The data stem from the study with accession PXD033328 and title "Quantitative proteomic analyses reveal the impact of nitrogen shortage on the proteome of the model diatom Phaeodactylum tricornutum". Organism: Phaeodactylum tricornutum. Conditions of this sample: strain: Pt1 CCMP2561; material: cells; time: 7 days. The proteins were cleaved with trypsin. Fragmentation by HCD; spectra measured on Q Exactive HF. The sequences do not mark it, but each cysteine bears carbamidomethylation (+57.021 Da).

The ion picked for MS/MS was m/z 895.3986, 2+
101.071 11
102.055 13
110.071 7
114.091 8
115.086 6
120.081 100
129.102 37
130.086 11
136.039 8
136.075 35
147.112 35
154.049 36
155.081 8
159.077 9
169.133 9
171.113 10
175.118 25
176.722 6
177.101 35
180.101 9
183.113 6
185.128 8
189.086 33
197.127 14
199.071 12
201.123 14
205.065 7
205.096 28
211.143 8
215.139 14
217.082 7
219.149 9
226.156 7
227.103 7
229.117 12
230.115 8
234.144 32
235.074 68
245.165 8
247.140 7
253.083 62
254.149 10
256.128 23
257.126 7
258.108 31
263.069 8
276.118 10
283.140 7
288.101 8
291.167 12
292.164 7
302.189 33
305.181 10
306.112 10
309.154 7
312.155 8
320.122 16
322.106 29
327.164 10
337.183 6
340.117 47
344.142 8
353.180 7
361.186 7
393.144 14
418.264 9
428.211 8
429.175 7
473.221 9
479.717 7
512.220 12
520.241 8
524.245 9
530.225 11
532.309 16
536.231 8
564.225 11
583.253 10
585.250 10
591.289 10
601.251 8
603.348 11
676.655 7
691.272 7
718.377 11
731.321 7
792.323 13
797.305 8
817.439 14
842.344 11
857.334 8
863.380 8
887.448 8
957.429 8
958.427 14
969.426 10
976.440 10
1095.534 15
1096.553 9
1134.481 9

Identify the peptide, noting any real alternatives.
GFDDLM[Oxidation]DYVDANLASK - confident

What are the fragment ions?
immonium F = 120.081, y1-H2O = 129.102, y1-NH3 = 130.086, immonium Y = 136.075, y1 = 147.112, a2 = 177.101, b2 = 205.096, y2 = 234.144, y3 = 305.181, b3 = 320.122, int(DDL) = 344.142, y4 = 418.264, b5-H2O = 530.225, y5 = 532.309, y6 = 603.348, y7 = 718.377, y8 = 817.439, y10 = 1095.534